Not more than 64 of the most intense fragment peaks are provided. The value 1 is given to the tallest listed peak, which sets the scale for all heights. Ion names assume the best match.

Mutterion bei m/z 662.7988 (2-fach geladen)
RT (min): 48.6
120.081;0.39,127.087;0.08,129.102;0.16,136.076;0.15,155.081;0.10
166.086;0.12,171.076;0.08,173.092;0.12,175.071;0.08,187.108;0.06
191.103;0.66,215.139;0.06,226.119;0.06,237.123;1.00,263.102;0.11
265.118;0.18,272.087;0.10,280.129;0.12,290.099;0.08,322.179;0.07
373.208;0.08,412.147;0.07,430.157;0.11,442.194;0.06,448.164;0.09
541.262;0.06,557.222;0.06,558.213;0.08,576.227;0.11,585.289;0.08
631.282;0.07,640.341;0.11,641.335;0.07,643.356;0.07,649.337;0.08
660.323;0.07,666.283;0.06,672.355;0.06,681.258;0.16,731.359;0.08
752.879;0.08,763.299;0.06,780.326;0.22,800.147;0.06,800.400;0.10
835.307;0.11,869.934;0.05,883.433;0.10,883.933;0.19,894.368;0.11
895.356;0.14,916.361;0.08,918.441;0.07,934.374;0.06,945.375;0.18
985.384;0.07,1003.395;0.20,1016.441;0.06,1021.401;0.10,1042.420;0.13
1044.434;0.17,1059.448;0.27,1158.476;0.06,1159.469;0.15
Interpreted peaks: 191.103 y2, 175.071 b2, 290.099 b3, 448.164 b5, 576.227 b6, 835.307 b9, 934.374 b10, 1021.401 b11, 173.092 y2-H2O, 373.208 y4-H2O, 731.359 y8-H2O, 272.087 b3-H2O, 430.157 b5-H2O, 558.213 b6-H2O, 916.361 b10-H2O, 1003.395 b11-H2O
Proposed peptide: SSDSAQGSDVSLTA 99%
Modified residues: none | Chemical formula: C51H85N15O26 | Calculated mass: 1323.5790 Da | Precursor mass error: +3.0 ppm | Bonds covered: 8 of 13 | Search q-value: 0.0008 | Source protein: HLA class I histocompatibility antigen, A alpha chain (HLA-A, P04439) | Protein positions: 349-362 | Organism: Homo sapiens

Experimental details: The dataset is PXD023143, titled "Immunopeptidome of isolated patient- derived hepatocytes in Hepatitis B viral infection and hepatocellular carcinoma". The sample is from Homo sapiens. Prep note: protease digestion skipped. Instrument: Orbitrap Fusion Lumos (fragmentation by HCD).